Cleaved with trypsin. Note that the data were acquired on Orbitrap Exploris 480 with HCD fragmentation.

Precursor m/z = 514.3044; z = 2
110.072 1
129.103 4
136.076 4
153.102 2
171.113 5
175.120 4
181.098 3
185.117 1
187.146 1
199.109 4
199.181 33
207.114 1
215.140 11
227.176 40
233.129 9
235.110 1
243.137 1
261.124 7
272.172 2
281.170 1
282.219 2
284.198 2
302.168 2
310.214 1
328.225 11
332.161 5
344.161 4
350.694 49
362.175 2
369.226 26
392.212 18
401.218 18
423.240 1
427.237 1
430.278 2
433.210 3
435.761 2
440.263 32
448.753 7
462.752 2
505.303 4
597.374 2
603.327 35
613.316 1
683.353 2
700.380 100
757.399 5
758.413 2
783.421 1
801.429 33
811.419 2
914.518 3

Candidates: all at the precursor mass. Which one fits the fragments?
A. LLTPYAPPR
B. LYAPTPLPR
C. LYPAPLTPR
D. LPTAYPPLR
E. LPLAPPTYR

A, LLTPYAPPR. Matched ions (b and y): 13 for A, 3 for B, 3 for C, 2 for D and 2 for E.

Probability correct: 0.99
Peak labels:
- 136.076: imm. Y
- 171.113: int(TP-CO)
- 175.120: y1
- 181.098: int(TP-H2O)
- 187.146: int(LT-CO)
- 199.109: int(TP)
- 199.181: a2
- 207.114: int(YA-CO)
- 215.140: int(LT)
- 227.176: b2
- 233.129: int(PY-CO)
- 235.110: int(YA)
- 261.124: int(PY)
- 272.172: y2
- 302.168: y5^2
- 310.214: b3-H2O
- 328.225: b3
- 332.161: int(PYA)
- 344.161: int(TPY-H2O)
- 350.694: y6^2
- 362.175: int(TPY)
- 369.226: y3
- 392.212: y7-H2O^2
- 401.218: y7^2
- 423.240: y4-NH3
- 433.210: int(TPYA)
- 440.263: y4
- 448.753: y8-H2O^2
- 603.327: y5
- 683.353: y6-NH3
- 700.380: y6
- 783.421: y7-H2O
- 801.429: y7
- 914.518: y8